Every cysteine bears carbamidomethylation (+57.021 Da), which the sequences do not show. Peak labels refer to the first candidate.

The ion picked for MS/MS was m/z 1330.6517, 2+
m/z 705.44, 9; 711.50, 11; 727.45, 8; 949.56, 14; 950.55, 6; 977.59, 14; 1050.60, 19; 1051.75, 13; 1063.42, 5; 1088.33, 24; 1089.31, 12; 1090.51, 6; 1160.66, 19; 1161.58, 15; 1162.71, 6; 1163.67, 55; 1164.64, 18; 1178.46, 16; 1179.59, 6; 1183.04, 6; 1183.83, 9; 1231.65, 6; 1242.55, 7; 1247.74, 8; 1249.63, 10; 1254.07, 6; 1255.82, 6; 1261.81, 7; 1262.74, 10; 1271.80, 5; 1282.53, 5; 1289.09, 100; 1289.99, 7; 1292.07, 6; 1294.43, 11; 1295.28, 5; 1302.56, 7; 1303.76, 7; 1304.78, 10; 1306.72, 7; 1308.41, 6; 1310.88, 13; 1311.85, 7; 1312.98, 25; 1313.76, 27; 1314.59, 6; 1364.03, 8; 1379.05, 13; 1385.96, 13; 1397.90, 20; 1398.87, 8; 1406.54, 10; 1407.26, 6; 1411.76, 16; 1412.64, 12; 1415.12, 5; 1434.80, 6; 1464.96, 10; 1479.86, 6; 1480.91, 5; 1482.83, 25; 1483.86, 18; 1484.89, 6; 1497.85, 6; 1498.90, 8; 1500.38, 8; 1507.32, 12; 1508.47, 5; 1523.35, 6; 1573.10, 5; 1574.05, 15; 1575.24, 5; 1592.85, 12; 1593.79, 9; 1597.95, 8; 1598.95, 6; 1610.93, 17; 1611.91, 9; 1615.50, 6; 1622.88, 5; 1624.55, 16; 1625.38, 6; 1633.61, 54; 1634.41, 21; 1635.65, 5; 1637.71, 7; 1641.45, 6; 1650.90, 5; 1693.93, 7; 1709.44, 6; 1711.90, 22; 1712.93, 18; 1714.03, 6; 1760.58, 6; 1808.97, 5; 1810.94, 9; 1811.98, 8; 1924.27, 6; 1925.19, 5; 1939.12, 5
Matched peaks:
y6 705.44
y9 +TED 1050.60
y10 +I 1163.67
y11 +F 1310.88
y12 +T 1411.76
y13 +A 1482.83
y14 +D 1597.95
y16 +VN 1810.94
b11 1249.63
b13 +TF 1497.85
b14 +I 1610.93
b10-H2O 1160.66
b11-H2O 1231.65
b13-H2O 1479.86
b14-H2O 1592.85
y8 or b8 949.56
y15 or b15 1711.90
y9 13C 1051.75
y10 13C 1164.64
y11 13C 1311.85
y12 13C 1412.64
b13-H2O 13C 1480.91
y13 13C 1483.86
y14 13C 1598.95
b14 13C 1611.91
y16 13C 1811.98
First choice: HPLMEELVNDATFITEDSVQLMK (almost certain)
PTMs: none | Intensity explained: 31% | Backbone bonds with an ion: 8 of 22 | Protein match: Uncharacterized protein (CHLRE_08g365692v5, A0A2K3DGU2) | Protein positions: 55-77 | Precursor neutral mass: 2659.289 Da | Order taken from the database: H1-L7, V8-N9, T15-D17, S18-K23

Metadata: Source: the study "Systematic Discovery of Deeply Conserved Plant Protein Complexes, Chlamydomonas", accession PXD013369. Sample origin: Chlamydomonas reinhardtii. Native lysis (liquid N2 grinding, freeze-thaw, NP40 buffer, sonication) or CelLytic PN nuclear extraction; SEC (BioSep-SEC-s4000) or mixed-bed ion exchange (PolyWAX-PolyWAX-PolyCAT); trypsin digestion (SP3 or in solution); C18 desalting; 75 min topspeed CID LC-MS/MS on Orbitrap Fusion or Fusion Lumos. Sample details: run type: fraction series; strain: UTEX 2337 (cell wall-less); material: whole cells; extract: nuclear extract (CelLytic PN kit); method: size exclusion fractionation (BioSep-SEC-s4000), Orbitrap Fusion; fraction: 27. Digestion of the proteins employed trypsin. Fragments were measured at unit resolution, so match them within 0.5 m/z.